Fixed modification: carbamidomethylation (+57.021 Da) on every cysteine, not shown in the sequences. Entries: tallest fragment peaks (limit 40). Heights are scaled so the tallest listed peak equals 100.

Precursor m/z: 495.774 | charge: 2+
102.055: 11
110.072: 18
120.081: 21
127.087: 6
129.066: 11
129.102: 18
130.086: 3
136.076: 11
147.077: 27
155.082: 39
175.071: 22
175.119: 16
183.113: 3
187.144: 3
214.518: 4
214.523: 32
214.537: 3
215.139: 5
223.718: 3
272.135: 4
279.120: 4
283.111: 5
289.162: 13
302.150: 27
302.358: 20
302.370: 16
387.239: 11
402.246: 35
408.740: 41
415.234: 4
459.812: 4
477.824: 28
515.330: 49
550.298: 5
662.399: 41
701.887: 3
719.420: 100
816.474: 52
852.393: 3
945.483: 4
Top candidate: SSPGFLINR (99%)
Modifications: none | Elemental formula: C44H71N13O13 | Theoretical neutral mass: 989.5294 Da | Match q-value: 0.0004
Peak labels:
102.055: 11 (unknown)
110.072: 18 (unknown)
120.081: 21 (imm. F)
127.087: 6 (internal-PG-CO)
129.066: 11 (unknown)
129.102: 18 (unknown)
130.086: 3 (unknown)
136.076: 11 (unknown)
147.077: 27 (a2)
155.082: 39 (internal-PG)
175.071: 22 (b2)
175.119: 16 (y1)
183.113: 3 (unknown)
187.144: 3 (unknown)
214.518: 4 (unknown)
214.523: 32 (unknown)
214.537: 3 (unknown)
215.139: 5 (unknown)
223.718: 3 (unknown)
272.135: 4 (y2-NH3)
279.120: 4 (unknown)
283.111: 5 (unknown)
289.162: 13 (y2)
302.150: 27 (internal-PGF)
302.358: 20 (unknown)
302.370: 16 (unknown)
387.239: 11 (unknown)
402.246: 35 (y3)
408.740: 41 (y7++)
415.234: 4 (internal-PGFL)
459.812: 4 (unknown)
477.824: 28 (unknown)
515.330: 49 (y4)
550.298: 5 (unknown)
662.399: 41 (y5)
701.887: 3 (unknown)
719.420: 100 (y6)
816.474: 52 (y7)
852.393: 3 (unknown)
945.483: 4 (unknown)

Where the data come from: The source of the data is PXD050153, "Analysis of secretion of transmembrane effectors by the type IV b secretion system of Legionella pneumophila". The sample analysed here came from Legionella pneumophila. The digest was prepared with trypsin. Acquisition: HCD on Q Exactive.